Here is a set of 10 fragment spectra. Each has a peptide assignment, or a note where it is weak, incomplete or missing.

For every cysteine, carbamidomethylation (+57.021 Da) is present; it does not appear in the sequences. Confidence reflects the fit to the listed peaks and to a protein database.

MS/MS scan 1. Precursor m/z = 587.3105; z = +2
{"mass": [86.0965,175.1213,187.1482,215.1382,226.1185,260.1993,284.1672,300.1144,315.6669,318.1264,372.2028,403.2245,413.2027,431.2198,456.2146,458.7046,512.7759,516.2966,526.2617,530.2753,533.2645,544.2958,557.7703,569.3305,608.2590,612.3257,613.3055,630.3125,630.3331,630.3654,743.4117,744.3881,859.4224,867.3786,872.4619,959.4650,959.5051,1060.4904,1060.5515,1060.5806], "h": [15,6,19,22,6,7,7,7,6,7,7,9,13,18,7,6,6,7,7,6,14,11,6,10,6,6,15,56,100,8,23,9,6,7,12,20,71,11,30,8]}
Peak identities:
| m/z | ion |
|---|---|
| 175.1213 | y1 |
| 533.2645 | y4 |
| 630.3125 | y5 |
| 315.6669 | y5^2+ |
| 743.4117 | y6 |
| 372.2028 | y6^2+ |
| 872.4619 | y7 |
| 959.4650 | y8 |
| 215.1382 | b2 |
| 431.2198 | b4 |
| 544.2958 | b5 |
| 613.3055 | y5-NH3 |
| 413.2027 | b4-H2O |
| 318.1264 | int. TSE |
| 86.0965 | Imm-L/I |
Assignment: ITSEIPQTER - 99%

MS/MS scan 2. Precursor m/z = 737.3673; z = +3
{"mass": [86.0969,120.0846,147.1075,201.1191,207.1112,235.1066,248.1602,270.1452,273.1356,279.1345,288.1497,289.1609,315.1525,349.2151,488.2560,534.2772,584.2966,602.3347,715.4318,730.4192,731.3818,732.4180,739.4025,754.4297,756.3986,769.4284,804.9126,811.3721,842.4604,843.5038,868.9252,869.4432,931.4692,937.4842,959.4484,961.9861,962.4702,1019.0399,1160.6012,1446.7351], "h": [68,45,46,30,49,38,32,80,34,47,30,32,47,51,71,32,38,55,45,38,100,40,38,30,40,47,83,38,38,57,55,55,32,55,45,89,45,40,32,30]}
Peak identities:
| m/z | ion |
|---|---|
| 248.1602 | y2 |
| 349.2151 | y3 |
| 811.3721 | y8 |
| 731.3818 | y13^2+ |
| 804.9126 | y14^2+ |
| 868.9252 | y15^2+ |
| 961.9861 | y16^2+ |
| 288.1497 | b3 |
| 270.1452 | b3-H2O |
| 86.0969 | Imm-L/I |
Assignment: SSIWQFFSRLFSSSSNTTK - 90%

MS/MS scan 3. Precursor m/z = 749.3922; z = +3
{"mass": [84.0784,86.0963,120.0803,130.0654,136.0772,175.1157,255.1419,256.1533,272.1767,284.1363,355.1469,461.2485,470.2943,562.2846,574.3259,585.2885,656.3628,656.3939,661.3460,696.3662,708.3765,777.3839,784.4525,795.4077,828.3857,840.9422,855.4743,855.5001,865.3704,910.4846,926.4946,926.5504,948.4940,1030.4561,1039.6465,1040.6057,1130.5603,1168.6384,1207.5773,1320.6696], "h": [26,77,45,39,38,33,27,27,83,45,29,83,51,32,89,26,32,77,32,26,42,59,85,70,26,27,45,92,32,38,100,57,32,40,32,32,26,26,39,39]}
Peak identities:
| m/z | ion |
|---|---|
| 175.1157 | y1 |
| 272.1767 | y2 |
| 656.3939 | y5 |
| 784.4525 | y6 |
| 855.4743 | y7 |
| 1168.6384 | y10 |
| 708.3765 | b6 |
| 795.4077 | b7 |
| 1207.5773 | b10 |
| 1320.6696 | b11 |
| 696.3662 | b12^2+ |
| 255.1419 | y2-NH3 |
| 777.3839 | b7-H2O |
| 86.0963 | Imm-L/I |
Assignment: LDHTLQSPWEIAAQWVVPR - 99%

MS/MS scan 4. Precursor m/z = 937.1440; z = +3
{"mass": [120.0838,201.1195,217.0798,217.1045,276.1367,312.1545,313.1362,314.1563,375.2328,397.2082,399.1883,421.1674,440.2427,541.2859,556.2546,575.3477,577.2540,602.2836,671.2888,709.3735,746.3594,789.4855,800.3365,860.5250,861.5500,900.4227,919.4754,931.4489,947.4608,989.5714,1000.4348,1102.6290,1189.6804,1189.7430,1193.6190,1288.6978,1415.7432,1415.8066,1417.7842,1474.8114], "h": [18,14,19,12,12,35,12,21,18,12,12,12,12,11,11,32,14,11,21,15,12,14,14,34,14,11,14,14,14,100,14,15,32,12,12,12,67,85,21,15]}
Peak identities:
| m/z | ion |
|---|---|
| 375.2328 | y3 |
| 575.3477 | y5 |
| 789.4855 | y7 |
| 860.5250 | y8 |
| 989.5714 | y9 |
| 1102.6290 | y10 |
| 1189.6804 | y11 |
| 217.0798 | b2 |
| 931.4489 | b10 |
| 312.1545 | b3-H2O |
| 399.1883 | b4-H2O |
| 671.2888 | b8-H2O |
| 800.3365 | b9-H2O |
| 276.1367 | int. QF |
Assignment: ESISGGGTEISQFTPESIEATLSILSR - 90%

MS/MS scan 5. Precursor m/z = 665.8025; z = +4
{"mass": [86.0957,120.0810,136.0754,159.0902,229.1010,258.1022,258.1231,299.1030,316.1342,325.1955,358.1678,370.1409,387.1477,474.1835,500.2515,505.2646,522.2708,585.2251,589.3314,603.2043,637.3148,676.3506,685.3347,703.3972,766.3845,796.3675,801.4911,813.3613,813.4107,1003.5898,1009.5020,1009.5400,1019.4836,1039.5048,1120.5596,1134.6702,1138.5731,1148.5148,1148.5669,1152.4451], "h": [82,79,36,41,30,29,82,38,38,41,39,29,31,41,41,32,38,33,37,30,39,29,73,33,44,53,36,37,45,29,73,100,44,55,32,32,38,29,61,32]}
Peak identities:
| m/z | ion |
|---|---|
| 522.2708 | y4 |
| 685.3347 | y5 |
| 813.4107 | y6 |
| 1009.5020 | y8 |
| 505.2646 | y8^2+ |
| 1138.5731 | y9 |
| 474.1835 | b4 |
| 1152.4451 | b10 |
| 358.1678 | y3-NH3 |
| 796.3675 | y6-NH3 |
| 1120.5596 | y9-H2O |
| 585.2251 | b5-H2O |
| 258.1231 | int. AW |
| 316.1342 | int. WE |
| 500.2515 | int. IAWE |
| 86.0957 | Imm-L/I |
| 120.0810 | Imm-F |
| 136.0754 | Imm-Y |
| 159.0902 | Imm-W |
Assignment: SEQEEYEAEGIAWEPVQYFNNK - 90%

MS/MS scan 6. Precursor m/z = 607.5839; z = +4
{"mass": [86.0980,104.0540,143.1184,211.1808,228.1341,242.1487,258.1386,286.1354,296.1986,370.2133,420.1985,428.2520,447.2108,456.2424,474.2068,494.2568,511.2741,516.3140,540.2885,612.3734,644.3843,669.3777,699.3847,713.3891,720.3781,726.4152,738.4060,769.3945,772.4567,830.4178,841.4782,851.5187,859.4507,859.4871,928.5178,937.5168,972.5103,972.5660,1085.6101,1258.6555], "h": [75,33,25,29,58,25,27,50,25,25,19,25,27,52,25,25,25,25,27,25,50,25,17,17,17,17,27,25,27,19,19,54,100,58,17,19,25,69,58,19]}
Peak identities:
| m/z | ion |
|---|---|
| 516.3140 | y4 |
| 644.3843 | y5 |
| 859.4507 | y7 |
| 972.5660 | y8 |
| 1085.6101 | y9 |
| 228.1341 | b2 |
| 612.3734 | b6 |
| 738.4060 | b8-H2O |
| 86.0980 | Imm-L/I |
| 104.0540 | Imm-M |
Assignment: VQVLTAGSLMGLGDIISQQLVER - 90%

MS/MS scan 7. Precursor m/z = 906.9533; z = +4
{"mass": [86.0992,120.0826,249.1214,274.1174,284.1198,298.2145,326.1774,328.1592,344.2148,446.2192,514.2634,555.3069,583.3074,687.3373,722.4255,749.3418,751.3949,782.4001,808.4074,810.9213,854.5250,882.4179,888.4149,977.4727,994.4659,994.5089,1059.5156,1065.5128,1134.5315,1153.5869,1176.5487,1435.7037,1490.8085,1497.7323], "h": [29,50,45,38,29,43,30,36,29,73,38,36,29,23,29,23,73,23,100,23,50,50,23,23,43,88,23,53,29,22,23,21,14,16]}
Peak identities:
| m/z | ion |
|---|---|
| 751.3949 | y7 |
| 808.4074 | y8 |
| 994.4659 | y10 |
| 1065.5128 | y11 |
| 1497.7323 | y15 |
| 298.2145 | b3 |
| 1490.8085 | b13 |
| 977.4727 | y10-NH3 |
| 1134.5315 | y12-H2O |
| 994.5089 | y19-H2O^2+ |
| 1059.5156 | y20-NH3^2+ |
| 249.1214 | int. FT |
| 86.0992 | Imm-L/I |
| 120.0826 | Imm-F |
Assignment: ALIVDNLKPESFYEFFITPFTSAGEGPSATFTK - 60%

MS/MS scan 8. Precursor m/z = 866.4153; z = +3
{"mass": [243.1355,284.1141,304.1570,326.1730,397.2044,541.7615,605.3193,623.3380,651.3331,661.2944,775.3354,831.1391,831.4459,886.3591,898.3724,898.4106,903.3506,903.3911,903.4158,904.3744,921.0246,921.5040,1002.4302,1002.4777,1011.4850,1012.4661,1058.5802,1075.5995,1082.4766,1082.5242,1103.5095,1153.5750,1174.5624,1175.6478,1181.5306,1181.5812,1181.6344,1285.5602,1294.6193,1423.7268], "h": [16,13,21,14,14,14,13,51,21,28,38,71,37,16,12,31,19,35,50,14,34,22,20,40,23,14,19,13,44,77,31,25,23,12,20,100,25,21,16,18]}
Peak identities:
| m/z | ion |
|---|---|
| 304.1570 | y2 |
| 661.2944 | y5 |
| 775.3354 | y6 |
| 903.3911 | y7 |
| 1002.4777 | y8 |
| 1103.5095 | y9 |
| 1174.5624 | y10 |
| 898.3724 | b8 |
| 1011.4850 | b9 |
| 1082.5242 | b10 |
| 541.7615 | b10^2+ |
| 1181.5812 | b11 |
| 1423.7268 | b13 |
| 886.3591 | y7-NH3 |
| 1285.5602 | y11-H2O |
| 243.1355 | int. EI |
Assignment: [Gln->pyro-Glu]-QTDDLRGEIAVLEATVQNNQDER - 99%

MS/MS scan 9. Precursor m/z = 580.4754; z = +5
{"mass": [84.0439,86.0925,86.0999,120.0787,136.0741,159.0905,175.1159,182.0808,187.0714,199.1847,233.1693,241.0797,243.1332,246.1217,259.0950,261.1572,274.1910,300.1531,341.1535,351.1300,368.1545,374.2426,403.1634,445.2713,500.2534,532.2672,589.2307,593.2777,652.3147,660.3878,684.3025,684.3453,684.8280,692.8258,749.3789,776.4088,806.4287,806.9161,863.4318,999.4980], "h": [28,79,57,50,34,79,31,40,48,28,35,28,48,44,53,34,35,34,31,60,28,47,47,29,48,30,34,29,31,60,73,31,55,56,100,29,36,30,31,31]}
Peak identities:
| m/z | ion |
|---|---|
| 175.1159 | y1 |
| 274.1910 | y2 |
| 532.2672 | y4 |
| 999.4980 | y8 |
| 500.2534 | y8^2+ |
| 692.8258 | y11^2+ |
| 749.3789 | y12^2+ |
| 187.0714 | b2 |
| 300.1531 | b3 |
| 589.2307 | b5 |
| 684.3025 | b6-H2O |
| 403.1634 | int. LEC |
| 84.0439 | Imm-E-H2O |
Assignment: DALECLEQAEEIIQQEHSDKEEVR - 90%

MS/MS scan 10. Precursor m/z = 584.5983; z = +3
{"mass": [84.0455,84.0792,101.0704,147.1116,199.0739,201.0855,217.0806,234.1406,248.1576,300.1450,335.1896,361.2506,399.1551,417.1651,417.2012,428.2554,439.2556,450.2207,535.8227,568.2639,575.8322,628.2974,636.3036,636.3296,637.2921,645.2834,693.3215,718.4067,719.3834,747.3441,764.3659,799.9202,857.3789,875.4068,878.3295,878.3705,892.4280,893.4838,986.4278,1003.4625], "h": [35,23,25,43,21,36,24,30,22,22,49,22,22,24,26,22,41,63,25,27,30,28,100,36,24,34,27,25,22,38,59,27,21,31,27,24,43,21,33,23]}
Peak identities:
| m/z | ion |
|---|---|
| 147.1116 | y1 |
| 234.1406 | y2 |
| 335.1896 | y3 |
| 450.2207 | y4 |
| 636.3036 | y5 |
| 764.3659 | y6 |
| 892.4280 | y7 |
| 645.2834 | b6 |
| 747.3441 | y6-NH3 |
| 875.4068 | y7-NH3 |
| 1003.4625 | y8-NH3 |
| 417.1651 | int. SEEA |
| 84.0455 | Imm-E-H2O |
| 101.0704 | Imm-Q |
Assignment: VSEEAESQQQWDTSK - 99%

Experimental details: The sample comes from Homo sapiens. Deep one-shot shotgun proteome profiling of an adult human dermal fibroblast cell line using a two-meter monolithic silica C18 capillary column without prefractionation. Triplicate measurements were merged to build a customised protein database for a project on iPS cells. Tryptic digest of 4 µg cell lysate injected directly on a 2 m, 100 µm i.d. monolithic silica C18 capillary column; 8 h gradient at 500 nL/min; TripleTOF 5600; UniProt search, 1% FDR. Protease for the digest: trypsin. For these measurements the instrument was TripleTOF 5600.